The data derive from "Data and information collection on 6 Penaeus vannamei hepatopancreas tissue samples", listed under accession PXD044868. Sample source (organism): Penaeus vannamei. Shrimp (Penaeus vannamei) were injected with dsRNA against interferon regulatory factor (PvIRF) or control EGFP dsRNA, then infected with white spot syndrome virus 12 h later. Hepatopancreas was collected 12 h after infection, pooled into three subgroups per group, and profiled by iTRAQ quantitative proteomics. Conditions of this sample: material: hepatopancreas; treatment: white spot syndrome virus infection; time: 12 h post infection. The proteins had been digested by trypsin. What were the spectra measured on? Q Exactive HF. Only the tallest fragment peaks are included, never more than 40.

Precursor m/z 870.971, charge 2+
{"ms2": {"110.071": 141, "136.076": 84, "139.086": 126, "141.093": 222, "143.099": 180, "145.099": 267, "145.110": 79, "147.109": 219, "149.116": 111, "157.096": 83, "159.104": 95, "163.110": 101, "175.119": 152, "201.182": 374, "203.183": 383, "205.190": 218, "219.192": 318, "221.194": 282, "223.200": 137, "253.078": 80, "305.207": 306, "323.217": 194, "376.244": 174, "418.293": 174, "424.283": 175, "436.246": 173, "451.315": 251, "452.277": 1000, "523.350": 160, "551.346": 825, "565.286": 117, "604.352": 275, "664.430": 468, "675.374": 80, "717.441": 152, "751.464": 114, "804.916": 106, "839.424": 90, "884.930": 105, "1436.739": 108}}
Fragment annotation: -
Peptide matches: unidentified
Measured neutral mass: 1739.927 Da